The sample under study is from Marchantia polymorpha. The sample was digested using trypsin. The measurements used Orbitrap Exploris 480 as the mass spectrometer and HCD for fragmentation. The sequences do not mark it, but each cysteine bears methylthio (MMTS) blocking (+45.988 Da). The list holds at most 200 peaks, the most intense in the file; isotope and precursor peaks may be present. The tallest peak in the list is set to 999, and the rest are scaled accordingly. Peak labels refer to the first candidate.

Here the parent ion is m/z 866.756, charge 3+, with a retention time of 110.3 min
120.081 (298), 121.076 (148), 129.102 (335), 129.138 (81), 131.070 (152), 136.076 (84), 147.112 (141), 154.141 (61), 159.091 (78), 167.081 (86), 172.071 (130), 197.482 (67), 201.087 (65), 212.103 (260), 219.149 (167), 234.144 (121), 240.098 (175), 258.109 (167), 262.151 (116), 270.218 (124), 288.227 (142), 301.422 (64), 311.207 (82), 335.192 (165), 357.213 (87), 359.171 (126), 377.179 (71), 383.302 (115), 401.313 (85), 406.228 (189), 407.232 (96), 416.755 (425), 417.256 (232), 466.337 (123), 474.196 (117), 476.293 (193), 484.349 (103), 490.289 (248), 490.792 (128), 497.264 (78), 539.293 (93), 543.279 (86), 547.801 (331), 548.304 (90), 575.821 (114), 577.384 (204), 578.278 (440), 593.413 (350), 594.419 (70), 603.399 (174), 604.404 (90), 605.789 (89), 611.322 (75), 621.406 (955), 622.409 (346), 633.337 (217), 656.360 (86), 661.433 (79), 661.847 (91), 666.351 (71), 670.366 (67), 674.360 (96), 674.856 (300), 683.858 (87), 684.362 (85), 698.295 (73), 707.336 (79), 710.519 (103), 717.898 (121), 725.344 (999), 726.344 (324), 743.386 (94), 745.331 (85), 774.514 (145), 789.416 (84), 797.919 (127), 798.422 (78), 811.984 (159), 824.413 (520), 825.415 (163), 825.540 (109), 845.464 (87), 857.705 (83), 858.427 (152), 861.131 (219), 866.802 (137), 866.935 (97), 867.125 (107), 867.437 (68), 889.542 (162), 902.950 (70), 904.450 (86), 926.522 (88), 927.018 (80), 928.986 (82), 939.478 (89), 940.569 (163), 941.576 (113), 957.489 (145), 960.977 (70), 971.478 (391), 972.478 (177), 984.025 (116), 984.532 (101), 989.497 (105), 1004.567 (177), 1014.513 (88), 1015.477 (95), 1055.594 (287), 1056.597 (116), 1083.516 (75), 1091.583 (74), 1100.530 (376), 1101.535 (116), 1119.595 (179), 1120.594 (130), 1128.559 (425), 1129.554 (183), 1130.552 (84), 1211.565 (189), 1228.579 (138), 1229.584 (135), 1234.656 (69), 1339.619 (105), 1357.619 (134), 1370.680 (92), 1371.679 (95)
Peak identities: imm. F (120.081) | y(1)-H2O (129.102) | y(1) (147.112) | y(3)-H2O++ (159.091) | y(2) (234.144) | y(3) (335.192) | b(3) (357.213) | y(4) (406.228) | y(4) iso1 (407.232) | b(5) (543.279) | y(6) (578.278) | y(11)-H2O++ (605.789) | b(6) (656.360) | y(7)-H2O (707.336) | y(7) (725.344) | y(7) iso1 (726.344) | b(7) (743.386) | y(8) (824.413) | y(8) iso1 (825.415) | b(8) (858.427) | b(9)-H2O (939.478) | b(9) (957.489) | y(9) (971.478) | y(9) iso1 (972.478) | b(10) (1014.513) | y(10) (1100.530) | y(10) iso1 (1101.535) | b(11) (1128.559) | b(11) iso1 (1129.554) | b(11) iso2 (1130.552) | y(11)-NH3 (1211.565) | y(11) (1228.579) | y(11) iso1 (1229.584) | y(12)-H2O (1339.619) | y(12) (1357.619) | b(13) (1370.680) | b(13) iso1 (1371.679)
Top hit: IKDEGLSDVGNLEQEFVFGDATSK
Assignment confidence: 0.99
Other possibilities: none close
Modifications: none; Monoisotopic mass: 2597.2497 Da; Intensity explained: 37%; Residues whose order the peaks leave open: I1-D3, E4-G5, G19-D20